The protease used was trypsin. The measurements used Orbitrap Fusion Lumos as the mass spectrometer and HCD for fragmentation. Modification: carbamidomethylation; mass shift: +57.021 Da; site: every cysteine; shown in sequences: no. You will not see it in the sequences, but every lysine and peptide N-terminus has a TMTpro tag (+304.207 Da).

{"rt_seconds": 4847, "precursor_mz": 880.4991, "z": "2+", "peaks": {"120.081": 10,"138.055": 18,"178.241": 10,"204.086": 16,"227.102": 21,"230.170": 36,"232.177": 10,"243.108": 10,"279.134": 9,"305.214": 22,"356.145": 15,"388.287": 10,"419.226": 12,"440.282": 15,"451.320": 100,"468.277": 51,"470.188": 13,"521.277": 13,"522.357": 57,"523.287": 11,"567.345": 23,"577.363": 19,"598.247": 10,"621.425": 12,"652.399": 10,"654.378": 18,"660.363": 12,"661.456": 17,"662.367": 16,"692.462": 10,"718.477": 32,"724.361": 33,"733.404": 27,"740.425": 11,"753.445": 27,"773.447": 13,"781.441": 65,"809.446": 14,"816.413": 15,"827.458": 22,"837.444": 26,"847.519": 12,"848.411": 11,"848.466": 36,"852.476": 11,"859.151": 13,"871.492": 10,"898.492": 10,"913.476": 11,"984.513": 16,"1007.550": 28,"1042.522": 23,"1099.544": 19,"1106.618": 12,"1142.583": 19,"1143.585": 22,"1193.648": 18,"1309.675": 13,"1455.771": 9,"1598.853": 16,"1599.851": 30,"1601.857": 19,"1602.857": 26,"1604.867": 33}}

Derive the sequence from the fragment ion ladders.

Precursor m/z = 880.4991, charge = 2+, neutral mass = 1758.984 Da.

y series read C-terminus first; origin at water plus a proton (19.018):
y1 451.320: +432.302 = K(+304.21)
y3 661.456: +210.136 = tentatively L/I + P, order unknown
y4 718.477: +57.021 = G
y5 847.519: +129.042 = E
y6 1007.550: +160.031 = C(+57.02)
y7 1106.618: +99.068 = V
y8 1193.648: +87.030 = S
Intact peptide (MH+) less the final y ion: 566.34 = tentatively V + Y, after taking off the terminal +304.21, order unknown

b ions, from the N-terminus, starting at a proton (1.007):
b1 468.277: +467.270 = Y with the terminal +304.21
b2 567.345: +99.068 = V
b3 654.378: +87.033 = S
b4 753.445: +99.067 = V
b5 913.476: +160.031 = C(+57.02)
b6 1042.522: +129.046 = E
b7 1099.544: +57.022 = G
b9 1309.675: +210.131 = tentatively L/I + P, order unknown
Delta (MH+ - H2O - last b): 432.31 = K(+304.21)

Reading, N- to C-terminus: YVSVCEG<210.131>K (unresolved stretches are given as masses).

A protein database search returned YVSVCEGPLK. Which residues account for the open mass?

- PL: calculated 210.137, observed 210.131
The peptide's calculated mass is 1758.984 Da.

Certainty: 0.99
Peak identities: 451.320 is y1, 661.456 is y3, 718.477 is y4, 847.519 is y5, 1007.550 is y6, 1106.618 is y7, 1193.648 is y8, 468.277 is b1, 567.345 is b2, 654.378 is b3, 753.445 is b4, 913.476 is b5, 1042.522 is b6, 1099.544 is b7, 1309.675 is b9, 440.282 is a1, 871.492 is parent-H2O^2+, 305.214 is tag ion